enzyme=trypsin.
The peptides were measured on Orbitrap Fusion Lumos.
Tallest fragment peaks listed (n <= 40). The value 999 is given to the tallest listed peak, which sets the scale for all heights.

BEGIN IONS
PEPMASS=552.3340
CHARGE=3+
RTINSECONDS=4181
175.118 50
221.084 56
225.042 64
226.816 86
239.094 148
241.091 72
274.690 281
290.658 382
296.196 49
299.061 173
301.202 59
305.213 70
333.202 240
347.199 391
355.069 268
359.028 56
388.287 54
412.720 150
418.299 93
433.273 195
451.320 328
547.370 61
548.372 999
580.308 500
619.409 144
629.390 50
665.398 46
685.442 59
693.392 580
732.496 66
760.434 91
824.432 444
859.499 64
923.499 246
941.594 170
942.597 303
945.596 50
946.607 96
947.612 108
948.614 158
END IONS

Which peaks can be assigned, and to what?
y2 548.37
b3 693.39
b2 580.31
b4 824.43
y1 451.32
y2++ 274.69
b5 923.50
b1 433.27
y3 619.41
b4-CH4SO 760.43
cleaved tag 305.21
y4 732.50
b5-CH4SO 859.50
b3-CH4SO 629.39
a3 665.40

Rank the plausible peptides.
1. (+304.21)-QM(+15.99)IMVLAPK(+304.21) [confident]

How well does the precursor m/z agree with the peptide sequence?
Theory gives m/z 552.3342; the error is then -0.3 ppm.

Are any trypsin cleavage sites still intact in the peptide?
No missed sites.

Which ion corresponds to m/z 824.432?
The peak at m/z 824.432 comes from b4, that is, the first 4 residues (QMIM), charge 1+.

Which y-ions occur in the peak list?
y1, y2, y3 and y4.